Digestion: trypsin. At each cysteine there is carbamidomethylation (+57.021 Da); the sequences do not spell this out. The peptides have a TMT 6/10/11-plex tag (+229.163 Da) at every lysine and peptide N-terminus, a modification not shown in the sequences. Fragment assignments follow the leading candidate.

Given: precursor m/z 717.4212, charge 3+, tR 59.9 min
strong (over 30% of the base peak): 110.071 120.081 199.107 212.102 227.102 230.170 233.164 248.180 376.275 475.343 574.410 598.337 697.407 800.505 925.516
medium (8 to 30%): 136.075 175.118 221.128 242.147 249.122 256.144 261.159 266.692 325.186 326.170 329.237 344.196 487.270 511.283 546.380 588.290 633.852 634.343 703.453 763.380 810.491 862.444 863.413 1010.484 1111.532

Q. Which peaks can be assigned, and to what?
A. y1 +K at 376.28, y2 +V at 475.34, y3 +V at 574.41, y4 +E at 703.45, y5 +P at 800.51, b1 +V at 329.24, b4 +GPD at 598.34, b5 +V at 697.41, b6 +L at 810.49, b7 +D at 925.52, internal PNL at 325.19, internal LDP at 326.17, tag ion at 230.17

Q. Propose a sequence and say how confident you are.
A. VGPDVLDPNLTPEVVK
Conf.: 0.99
Other candidates: none in contention

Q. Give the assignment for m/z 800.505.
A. Peak m/z 800.505 -> y5: the last 5 residues (PEVVK), charge 1+.

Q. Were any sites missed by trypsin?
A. Count: 0.